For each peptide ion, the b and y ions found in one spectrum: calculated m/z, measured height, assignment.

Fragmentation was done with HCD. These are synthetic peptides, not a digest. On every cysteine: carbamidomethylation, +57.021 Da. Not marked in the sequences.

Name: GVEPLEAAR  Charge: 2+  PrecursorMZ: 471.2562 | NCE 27
[157.097, 55] [b2] / [175.119, 4] [y1] /
[246.156, 8] [y2] / [280.164, 8] [y5++] /
[286.140, 9] [b3] / [317.193, 22] [y3] /
[328.690, 78] [y6++] / [393.211, 3] [y7++] /
[446.236, 22] [y4] / [559.320, 15] [y5] /
[656.373, 100] [y6] / [767.393, 6] [b8] /
[785.415, 20] [y7]

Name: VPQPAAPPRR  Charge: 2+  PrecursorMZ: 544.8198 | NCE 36
[175.119, 68] [y1] / [197.128, 19] [b2] /
[325.187, 17] [b3] / [382.730, 88] [y7++] /
[422.240, 2] [b4] / [446.759, 10] [y8++] /
[493.277, 2] [b5] / [495.286, 100] [y9++] /
[525.326, 29] [y4] / [564.314, 6] [b6] /
[596.363, 12] [y5] / [667.400, 8] [y6] /
[764.453, 95] [y7] / [892.511, 18] [y8] /
[914.521, 6] [b9]

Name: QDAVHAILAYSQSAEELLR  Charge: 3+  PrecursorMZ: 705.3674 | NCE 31
[175.119, 20] [y1] / [244.093, 3] [b2] /
[276.132, 3] [b5++] / [288.203, 10] [y2] /
[311.651, 6] [b6++] / [315.130, 3] [b3] /
[368.193, 10] [b7++] / [401.287, 13] [y3] /
[409.224, 2] [y7++] / [414.198, 2] [b4] /
[424.735, 17] [b8++] / [460.253, 14] [b9++] /
[473.254, 2] [y8++] / [530.330, 21] [y4] /
[541.785, 4] [b10++] / [551.257, 7] [b5] /
[585.301, 3] [b11++] / [622.294, 23] [b6] /
[659.372, 37] [y5] / [690.362, 3] [y12++] /
[730.409, 47] [y6] / [735.378, 24] [b7] /
[817.441, 100] [y7] / [848.462, 25] [b8] /
[919.500, 49] [b9] / [945.500, 29] [y8] /
[1032.532, 37] [y9] / [1082.563, 10] [b10] /
[1169.595, 4] [b11] / [1195.595, 12] [y10] /
[1266.632, 8] [y11] / [1379.717, 2] [y12]

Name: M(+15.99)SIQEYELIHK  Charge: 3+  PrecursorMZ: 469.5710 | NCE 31
[147.113, 23] [y1] / [199.132, 2] [y3++] /
[235.075, 18] [b2] / [255.674, 12] [y4++] /
[284.172, 100] [y2] / [320.195, 2] [y5++] /
[348.159, 35] [b3] / [397.256, 49] [y3] /
[401.727, 21] [y6++] / [466.248, 4] [y7++] /
[476.217, 18] [b4] / [510.340, 77] [y4] /
[530.277, 16] [y8++] / [586.819, 4] [y9++] /
[605.260, 31] [b5] / [630.335, 4] [y10++] /
[639.382, 75] [y5] / [768.323, 4] [b6] /
[802.446, 33] [y6] / [897.366, 4] [b7] /
[931.488, 22] [y7] / [1059.547, 7] [y8]

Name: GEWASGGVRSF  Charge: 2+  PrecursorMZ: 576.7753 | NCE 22
[166.086, 7] [y1] / [187.071, 9] [b2] /
[253.118, 8] [y2] / [373.151, 36] [b3] /
[409.219, 11] [y3] / [444.188, 29] [b4] /
[450.720, 1] [b9++] / [483.743, 51] [y9++] /
[494.236, 3] [b10++] / [508.288, 3] [y4] /
[531.220, 19] [b5] / [548.265, 1] [y10++] /
[565.309, 14] [y5] / [588.241, 5] [b6] /
[622.331, 52] [y6] / [645.263, 1] [b7] /
[709.363, 100] [y7] / [744.331, 4] [b8] /
[780.400, 52] [y8] / [900.432, 8] [b9] /
[966.479, 14] [y9] / [987.464, 3] [b10]